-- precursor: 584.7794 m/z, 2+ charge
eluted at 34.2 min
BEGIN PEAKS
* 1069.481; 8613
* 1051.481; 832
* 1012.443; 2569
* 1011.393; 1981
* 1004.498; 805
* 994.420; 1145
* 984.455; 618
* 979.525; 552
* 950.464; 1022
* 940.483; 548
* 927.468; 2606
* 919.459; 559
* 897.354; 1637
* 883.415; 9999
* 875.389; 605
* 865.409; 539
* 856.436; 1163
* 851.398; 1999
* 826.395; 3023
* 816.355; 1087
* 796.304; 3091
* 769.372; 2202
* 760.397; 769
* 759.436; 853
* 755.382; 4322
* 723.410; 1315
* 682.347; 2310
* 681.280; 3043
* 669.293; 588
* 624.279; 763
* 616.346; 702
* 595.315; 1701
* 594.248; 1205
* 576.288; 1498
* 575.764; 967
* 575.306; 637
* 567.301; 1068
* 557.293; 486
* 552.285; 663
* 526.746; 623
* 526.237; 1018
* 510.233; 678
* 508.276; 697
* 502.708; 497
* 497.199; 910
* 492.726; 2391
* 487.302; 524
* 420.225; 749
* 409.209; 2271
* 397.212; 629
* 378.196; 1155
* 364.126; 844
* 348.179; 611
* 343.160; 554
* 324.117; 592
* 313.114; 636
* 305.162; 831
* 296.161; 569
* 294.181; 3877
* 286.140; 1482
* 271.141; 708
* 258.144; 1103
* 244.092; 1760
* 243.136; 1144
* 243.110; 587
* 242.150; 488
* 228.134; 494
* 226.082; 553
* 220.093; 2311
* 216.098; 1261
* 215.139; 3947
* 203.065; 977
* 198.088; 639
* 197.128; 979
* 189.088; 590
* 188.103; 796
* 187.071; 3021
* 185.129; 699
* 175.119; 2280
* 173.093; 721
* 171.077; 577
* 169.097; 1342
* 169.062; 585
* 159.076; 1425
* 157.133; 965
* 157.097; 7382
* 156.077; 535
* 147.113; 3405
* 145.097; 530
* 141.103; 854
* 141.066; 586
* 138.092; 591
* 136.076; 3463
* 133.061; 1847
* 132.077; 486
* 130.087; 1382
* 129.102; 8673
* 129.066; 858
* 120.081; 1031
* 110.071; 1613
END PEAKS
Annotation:
* 883.415 = y9
* 129.102 = a2
* 1069.481 = y11
* 157.097 = b2
* 294.181 = y2
* 147.113 = y1
* 826.395 = y8
* 187.071 = int(GE)
* 682.347 = y6
* 409.209 = y3
* 769.372 = y7
* 244.092 = int(GEG)
* 595.315 = y5
* 286.140 = b3
* 159.076 = int(GE-CO)
* 130.087 = y1-NH3
* 258.144 = a3
* 120.081 = F immonium
* 526.237 = y11-H2O 2+
* 508.276 = y4
* 169.062 = int(GE-H2O)
* 343.160 = b4
* 226.082 = int(GEG-H2O)
* 865.409 = y9-H2O
Candidate: VGEGGSSSVDFK (secure, 99%)
Modifications: none | Molecular formula: C49H77N13O20 | Calculated monoisotopic mass: 1167.5408 Da | Precursor mass error: +3.0 ppm | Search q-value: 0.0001 | Precursor neutral mass: 1167.544 Da | Order taken from the database: none
Probable co-eluting peptide: GVNTDSGNVC(+45.99)R/2 at m/z 584.25, with y1 175.119, b3 271.141, y2 324.117, y5 594.248, y6 681.280, y7 796.304, y8 897.354, y9 1011.393

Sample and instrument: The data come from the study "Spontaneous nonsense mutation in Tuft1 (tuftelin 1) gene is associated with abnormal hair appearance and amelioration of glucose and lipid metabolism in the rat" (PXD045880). Species sampled: Rattus norvegicus. Liver powder solubilised in 1% SDS, reduced with TCEP, alkylated with MMTS, SP4 cleanup, Lys-C/trypsin digestion, C18 desalting; 50 cm C18 nanoLC, 120 min gradient, Orbitrap Exploris 480 DDA with FAIMS (-40/-60 V). The sample: strain: BXH6 recombinant inbred; material: liver; genotype: Tuft1 nonsense mutant. Proteins were proteolysed with trypsin. Acquired on Orbitrap Exploris 480 with HCD.